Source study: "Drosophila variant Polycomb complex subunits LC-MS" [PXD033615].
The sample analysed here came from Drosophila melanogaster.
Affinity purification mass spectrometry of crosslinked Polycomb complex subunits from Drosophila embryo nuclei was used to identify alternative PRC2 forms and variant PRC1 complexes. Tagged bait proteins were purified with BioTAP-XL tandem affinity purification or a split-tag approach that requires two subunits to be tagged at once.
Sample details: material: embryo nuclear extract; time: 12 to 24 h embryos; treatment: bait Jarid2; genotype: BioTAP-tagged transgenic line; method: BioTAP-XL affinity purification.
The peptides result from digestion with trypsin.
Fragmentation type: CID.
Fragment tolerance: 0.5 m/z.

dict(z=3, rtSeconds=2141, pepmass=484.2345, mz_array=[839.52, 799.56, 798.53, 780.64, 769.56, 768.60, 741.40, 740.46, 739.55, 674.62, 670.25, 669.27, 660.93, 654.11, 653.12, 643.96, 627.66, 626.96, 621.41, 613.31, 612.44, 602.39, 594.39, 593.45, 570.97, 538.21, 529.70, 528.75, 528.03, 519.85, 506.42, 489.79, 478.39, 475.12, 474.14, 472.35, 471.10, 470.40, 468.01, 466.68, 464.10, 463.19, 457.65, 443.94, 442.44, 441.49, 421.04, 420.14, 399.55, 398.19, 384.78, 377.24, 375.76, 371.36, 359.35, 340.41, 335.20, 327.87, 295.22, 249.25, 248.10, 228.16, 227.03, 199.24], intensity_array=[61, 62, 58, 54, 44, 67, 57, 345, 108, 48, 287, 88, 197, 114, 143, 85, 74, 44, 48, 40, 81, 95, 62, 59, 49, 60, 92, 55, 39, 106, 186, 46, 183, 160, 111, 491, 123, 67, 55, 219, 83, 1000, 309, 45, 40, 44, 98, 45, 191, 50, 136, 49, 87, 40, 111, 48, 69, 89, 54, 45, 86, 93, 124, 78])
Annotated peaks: 248.10 (y(2)); 377.24 (y(3)); 506.42 (y(4)); 384.78 (y(6)²⁺); 839.52 (y(7)); 420.14 (y(7)²⁺); 471.10 (y(8)²⁺); 669.27 (y(11)²⁺); 398.19 (b(3)); 612.44 (b(5)); 798.53 (b(7)); 602.39 (b(10)²⁺); 375.76 (y(6)-H2O²⁺); 594.39 (b(5)-H2O); 643.96 (b(11)-H2O²⁺); 653.12 (y(5) or b(11)²⁺); 478.39 (prec-H2O³⁺); 613.31 (b(5) isotope)
Putative peptide: LFHLTADM[Oxidation]EETK
Posterior probability: 0.99
Alternative assignments: -
PTMs: oxidation on M8; Intensity explained: 22%; Cleavages seen: 9 of 11; From protein: LD34181p (SA1, Q9VM62); Residues: 469-480; Organism: Drosophila melanogaster; Neutral mass: 1449.682 Da; Order not shown by the fragments: F2-H3, T11-K12